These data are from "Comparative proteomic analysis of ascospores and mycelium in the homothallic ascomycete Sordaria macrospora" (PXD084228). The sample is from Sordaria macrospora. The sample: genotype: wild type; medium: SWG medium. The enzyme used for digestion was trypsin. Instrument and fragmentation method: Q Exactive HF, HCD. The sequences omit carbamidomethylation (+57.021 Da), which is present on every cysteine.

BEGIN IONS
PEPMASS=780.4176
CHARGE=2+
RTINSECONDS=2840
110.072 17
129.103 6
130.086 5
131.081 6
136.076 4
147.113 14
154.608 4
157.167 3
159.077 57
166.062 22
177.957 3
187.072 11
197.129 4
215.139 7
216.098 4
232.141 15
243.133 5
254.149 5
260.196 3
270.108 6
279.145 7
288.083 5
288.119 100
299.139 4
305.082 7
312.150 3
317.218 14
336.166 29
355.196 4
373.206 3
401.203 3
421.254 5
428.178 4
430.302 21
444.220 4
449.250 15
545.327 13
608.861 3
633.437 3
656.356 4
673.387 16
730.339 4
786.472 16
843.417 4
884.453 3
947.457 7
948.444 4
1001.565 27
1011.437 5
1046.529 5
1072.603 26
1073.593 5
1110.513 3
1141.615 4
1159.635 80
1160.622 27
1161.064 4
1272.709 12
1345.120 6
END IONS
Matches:
#1 TGEISASQLQDLGIK [firm]
PTMs: none
Elemental formula: C66H114N18O25
Theoretical neutral mass: 1558.8203 Da
Error: +0.3 ppm
Bond coverage: 12 of 14
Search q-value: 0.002
Source protein: Triosephosphate isomerase (SMACR_02004, A0A8S8ZJU5)
Position in protein: 75-89
Species: Sordaria macrospora
Cleavage: one end was not made by the enzyme
Order not fixed by the main ion series: T1-G2, S7-Q8
Ions assigned: y1-H2O (129.103); y1-NH3 (130.086); a2 (131.081); y1 (147.113); b2 (159.077); int(GE) (187.072); int(EI-CO) (215.139); int(SQ) (216.098); int(EI) (243.133); y2 (260.196); b3-H2O (270.108); b3 (288.119); y3 (317.218); a4 (373.206); b4 (401.203); y4 (430.302); y8-NH3^2 (449.250); y5 (545.327); y6-NH3 (656.356); y6 (673.387); y7 (786.472); y9 (1001.565); y10 (1072.603); y11-H2O (1141.615); y11 (1159.635); y12 (1272.709)